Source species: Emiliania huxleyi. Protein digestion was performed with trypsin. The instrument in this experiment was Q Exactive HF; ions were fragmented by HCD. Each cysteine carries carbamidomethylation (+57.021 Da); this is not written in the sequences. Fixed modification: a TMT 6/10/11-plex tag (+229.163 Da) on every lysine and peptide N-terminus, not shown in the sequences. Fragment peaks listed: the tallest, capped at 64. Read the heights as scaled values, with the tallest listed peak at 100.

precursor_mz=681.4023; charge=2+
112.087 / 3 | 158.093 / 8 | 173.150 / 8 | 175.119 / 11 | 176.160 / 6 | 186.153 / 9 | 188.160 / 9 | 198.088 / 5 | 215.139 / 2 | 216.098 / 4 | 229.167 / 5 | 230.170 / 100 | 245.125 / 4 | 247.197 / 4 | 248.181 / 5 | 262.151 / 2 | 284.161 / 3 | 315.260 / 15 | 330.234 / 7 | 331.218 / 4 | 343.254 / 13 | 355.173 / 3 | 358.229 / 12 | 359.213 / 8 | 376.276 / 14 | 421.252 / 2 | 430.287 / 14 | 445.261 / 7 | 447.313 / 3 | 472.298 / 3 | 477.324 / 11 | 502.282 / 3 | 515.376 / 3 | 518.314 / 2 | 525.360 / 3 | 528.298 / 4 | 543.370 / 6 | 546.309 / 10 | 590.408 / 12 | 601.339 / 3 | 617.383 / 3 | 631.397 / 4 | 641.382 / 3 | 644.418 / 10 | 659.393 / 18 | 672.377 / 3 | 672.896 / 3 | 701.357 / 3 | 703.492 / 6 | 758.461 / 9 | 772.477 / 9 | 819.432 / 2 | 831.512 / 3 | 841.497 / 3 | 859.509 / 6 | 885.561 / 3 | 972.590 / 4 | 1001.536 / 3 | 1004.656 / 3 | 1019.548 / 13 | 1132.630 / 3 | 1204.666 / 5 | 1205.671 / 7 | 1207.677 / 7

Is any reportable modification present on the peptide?
No reportable modification.

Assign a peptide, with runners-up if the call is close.
ISLTNTLQSR (high)

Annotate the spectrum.
112.09: imm R-NH3, 158.09: y1-NH3, 175.12: y1, 230.17: whole tag, 245.13: y2-NH3, 262.15: y2, 315.26: a1, 343.25: b1, 430.29: b2, 515.38: a3, 525.36: b3-H2O, 543.37: b3, 644.42: b4, 701.36: y6-NH3, 758.46: b5, 819.43: y7, 831.51: a6, 841.50: b6-H2O, 859.51: b6, 972.59: b7, 1001.54: y9-H2O, 1019.55: y9

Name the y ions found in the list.
y1, y2, y7 and y9.

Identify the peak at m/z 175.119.
The ion y1 gives the peak at m/z 175.119; it corresponds to the last residue (R), charge 1+.

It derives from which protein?
V-type proton ATPase subunit E (EHUX00137_LOCUS45757, A0A7S3TX83), residues 213 to 222; number of other genes with the same peptide: 1.